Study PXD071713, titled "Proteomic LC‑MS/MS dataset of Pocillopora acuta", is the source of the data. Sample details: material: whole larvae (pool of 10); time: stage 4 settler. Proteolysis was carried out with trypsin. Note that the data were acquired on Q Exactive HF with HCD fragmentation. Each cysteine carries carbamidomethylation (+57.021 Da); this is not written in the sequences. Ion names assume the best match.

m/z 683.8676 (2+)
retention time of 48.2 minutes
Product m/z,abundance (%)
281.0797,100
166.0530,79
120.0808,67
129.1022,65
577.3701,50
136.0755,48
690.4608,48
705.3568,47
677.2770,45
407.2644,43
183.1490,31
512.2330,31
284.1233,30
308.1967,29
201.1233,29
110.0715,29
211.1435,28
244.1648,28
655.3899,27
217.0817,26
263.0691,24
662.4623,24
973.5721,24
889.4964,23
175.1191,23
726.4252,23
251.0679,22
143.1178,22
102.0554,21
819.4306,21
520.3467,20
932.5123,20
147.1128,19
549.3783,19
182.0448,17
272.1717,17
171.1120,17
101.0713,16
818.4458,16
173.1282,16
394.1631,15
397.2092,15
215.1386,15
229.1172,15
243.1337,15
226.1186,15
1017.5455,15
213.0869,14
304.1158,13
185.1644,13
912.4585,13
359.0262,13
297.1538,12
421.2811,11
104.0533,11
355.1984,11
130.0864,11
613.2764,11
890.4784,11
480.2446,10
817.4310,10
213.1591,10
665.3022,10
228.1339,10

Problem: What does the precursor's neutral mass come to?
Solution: Using (m/z − 1.00728) × 2, the mass is 1365.721 Da.

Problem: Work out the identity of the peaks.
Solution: 281.08 [y2], 166.05 [y1], 577.37 [b6], 690.46 [b7], 677.28 [y6], 407.26 [internal PPLV], 183.15 [a2], 512.23 [internal PDALD], 284.12 [internal PDA], 308.20 [b3], 211.14 [b2], 217.08 [y2-CH4SO], 263.07 [y2-H2O], 662.46 [a7], 973.57 [b10], 102.06 [y1-CH4SO], 520.35 [b5], 549.38 [a6], 394.16 [y3], 397.21 [internal LPDA], 421.28 [b4], 104.05 [imm. M]

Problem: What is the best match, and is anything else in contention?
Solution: LPPLVGLPDALDM(+15.99) (prob. 0.99)

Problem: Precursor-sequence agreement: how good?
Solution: The calculated m/z is 683.8680, so the error is -0.5 ppm.

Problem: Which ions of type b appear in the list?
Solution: b2, b3, b4, b5, b6, b7 and b10.

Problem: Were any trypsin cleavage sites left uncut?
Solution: No.

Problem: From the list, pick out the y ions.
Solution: y1, y2, y3 and y6.